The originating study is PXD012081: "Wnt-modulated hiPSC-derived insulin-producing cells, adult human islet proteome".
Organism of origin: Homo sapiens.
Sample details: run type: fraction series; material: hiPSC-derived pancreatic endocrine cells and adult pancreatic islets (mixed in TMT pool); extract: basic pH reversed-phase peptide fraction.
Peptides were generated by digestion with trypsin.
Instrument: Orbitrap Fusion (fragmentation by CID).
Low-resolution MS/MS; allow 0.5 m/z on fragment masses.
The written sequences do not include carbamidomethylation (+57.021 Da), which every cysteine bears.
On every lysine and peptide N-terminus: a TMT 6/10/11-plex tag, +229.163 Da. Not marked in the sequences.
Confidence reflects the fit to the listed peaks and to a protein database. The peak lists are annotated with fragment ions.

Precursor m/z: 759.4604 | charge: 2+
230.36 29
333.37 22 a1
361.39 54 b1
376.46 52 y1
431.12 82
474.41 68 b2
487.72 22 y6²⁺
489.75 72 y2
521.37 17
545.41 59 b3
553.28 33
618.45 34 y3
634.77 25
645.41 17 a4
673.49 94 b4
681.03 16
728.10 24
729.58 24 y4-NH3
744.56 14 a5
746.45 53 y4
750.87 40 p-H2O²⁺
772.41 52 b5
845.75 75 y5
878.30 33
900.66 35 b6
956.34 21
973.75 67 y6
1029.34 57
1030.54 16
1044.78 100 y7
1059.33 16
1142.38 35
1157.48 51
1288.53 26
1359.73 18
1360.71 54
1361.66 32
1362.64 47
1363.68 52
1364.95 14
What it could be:
1. MLAQVQELK [0.99]
PTMs: only the fixed ones
Calculated monoisotopic mass: 1516.9053 Da
Precursor error: +0.6 ppm
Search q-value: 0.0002
Source protein: E3 ubiquitin-protein ligase TRIM71 (TRIM71, Q2Q1W2)
Residues: 437-445
Protein's organism: Homo sapiens
Residues whose order the peaks leave open: none